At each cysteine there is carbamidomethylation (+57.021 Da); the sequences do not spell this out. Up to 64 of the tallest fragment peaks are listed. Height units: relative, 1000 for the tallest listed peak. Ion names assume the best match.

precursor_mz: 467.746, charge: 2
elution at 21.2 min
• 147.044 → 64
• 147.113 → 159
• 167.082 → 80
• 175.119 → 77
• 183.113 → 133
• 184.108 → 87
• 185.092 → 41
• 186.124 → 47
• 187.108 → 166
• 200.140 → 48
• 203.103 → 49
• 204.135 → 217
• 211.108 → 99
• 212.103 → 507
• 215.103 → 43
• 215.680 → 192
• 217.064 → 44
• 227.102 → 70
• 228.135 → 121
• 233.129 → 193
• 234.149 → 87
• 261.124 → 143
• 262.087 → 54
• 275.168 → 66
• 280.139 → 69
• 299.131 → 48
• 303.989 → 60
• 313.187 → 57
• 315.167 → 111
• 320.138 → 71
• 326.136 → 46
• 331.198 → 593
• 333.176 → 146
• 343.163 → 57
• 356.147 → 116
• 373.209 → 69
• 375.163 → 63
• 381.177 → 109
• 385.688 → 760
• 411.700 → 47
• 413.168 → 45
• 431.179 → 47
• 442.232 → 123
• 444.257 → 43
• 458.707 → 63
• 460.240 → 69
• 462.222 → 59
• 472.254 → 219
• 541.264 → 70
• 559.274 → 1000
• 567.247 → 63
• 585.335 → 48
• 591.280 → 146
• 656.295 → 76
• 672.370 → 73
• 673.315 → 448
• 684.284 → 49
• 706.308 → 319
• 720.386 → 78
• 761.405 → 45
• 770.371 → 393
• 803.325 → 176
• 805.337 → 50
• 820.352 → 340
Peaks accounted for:
* 147.113 = y1 +K
* 234.149 = y2 +S
* 720.386 = y7
* 215.103 = b2 +DV
* 770.371 = b8-H2O
* 187.108 = a2
Sequences that fit: {"DVTSAVQSK": "50%", "NFISEPAR selected as M+1": "15%"}
More than one sequence is compatible with the scan.
Observed mass: 933.477 Da
Probable co-eluting peptide: YPNPEEGK, 2+, precursor 467.22. Ions: y2 204.135, b2 261.124, y3 333.176, b3 375.163, y4 462.222, y5 559.274, y6 673.315

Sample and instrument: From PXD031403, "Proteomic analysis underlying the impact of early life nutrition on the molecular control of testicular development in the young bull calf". This one is from Bos taurus. Sample details: material: testes parenchyma. The enzyme used for digestion was trypsin. Peptides were fragmented with HCD and the spectra were recorded on Q Exactive.